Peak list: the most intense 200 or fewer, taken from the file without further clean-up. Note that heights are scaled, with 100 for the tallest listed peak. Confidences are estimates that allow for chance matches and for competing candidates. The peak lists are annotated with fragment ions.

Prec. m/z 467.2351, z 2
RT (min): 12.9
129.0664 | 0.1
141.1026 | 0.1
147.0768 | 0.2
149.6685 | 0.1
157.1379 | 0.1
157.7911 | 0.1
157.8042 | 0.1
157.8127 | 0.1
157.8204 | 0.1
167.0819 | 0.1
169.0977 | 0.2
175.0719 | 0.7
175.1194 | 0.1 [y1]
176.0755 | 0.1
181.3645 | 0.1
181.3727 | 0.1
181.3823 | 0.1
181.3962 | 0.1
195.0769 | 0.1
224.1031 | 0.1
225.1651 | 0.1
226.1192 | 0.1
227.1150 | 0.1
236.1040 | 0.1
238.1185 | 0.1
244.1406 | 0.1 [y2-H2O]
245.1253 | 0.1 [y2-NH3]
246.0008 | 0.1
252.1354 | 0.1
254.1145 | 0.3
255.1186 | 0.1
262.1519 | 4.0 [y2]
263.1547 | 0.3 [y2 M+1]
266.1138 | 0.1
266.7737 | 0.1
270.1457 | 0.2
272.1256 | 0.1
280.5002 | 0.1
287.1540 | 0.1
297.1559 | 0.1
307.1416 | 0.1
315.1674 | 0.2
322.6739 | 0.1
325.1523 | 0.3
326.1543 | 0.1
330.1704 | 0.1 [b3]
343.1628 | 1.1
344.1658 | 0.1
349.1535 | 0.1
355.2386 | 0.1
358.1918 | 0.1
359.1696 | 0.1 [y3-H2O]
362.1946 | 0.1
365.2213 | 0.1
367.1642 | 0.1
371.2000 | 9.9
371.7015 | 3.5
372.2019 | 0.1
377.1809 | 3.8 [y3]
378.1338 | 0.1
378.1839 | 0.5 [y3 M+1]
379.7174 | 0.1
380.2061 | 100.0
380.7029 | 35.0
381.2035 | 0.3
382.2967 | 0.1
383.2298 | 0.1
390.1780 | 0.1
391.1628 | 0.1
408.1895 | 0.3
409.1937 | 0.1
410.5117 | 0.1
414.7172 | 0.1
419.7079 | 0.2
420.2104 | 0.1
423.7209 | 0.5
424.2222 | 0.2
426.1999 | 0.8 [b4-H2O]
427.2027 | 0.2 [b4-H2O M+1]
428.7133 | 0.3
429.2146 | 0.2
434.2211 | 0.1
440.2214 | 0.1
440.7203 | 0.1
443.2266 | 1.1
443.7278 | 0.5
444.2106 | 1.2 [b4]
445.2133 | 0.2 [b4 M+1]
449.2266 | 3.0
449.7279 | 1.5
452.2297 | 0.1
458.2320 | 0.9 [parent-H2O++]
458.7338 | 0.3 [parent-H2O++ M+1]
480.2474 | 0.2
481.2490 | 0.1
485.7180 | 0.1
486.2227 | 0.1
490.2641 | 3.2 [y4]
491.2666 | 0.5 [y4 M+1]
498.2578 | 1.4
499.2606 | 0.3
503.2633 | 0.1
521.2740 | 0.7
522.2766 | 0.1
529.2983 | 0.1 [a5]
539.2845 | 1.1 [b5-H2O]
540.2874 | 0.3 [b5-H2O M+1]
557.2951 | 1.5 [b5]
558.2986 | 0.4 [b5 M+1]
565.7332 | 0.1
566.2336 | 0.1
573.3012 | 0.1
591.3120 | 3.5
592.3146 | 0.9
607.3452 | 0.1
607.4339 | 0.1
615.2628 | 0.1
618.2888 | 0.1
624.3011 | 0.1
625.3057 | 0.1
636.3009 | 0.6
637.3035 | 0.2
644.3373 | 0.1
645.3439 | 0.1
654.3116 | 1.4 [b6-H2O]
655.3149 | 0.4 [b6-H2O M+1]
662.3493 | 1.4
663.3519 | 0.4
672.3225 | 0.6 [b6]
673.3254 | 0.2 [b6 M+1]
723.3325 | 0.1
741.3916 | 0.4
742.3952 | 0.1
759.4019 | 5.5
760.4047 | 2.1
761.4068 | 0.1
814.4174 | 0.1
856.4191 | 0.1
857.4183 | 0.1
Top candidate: DITNLDSR [0.70]; DINTLDSR [0.05]
Observed mass: 932.456 Da

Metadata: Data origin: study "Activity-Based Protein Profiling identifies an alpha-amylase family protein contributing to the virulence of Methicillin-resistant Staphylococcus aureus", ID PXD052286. The sample was obtained from Staphylococcus aureus. Experimental condition: strain: USA300 JE2; material: cells; medium: tryptic soy agar with 100 mM MgCl2; time: 24 h growth; extract: streptavidin enrichment of probe-labelled proteins. Proteins were digested with trypsin. Which instrument and fragmentation? LTQ Orbitrap and CID.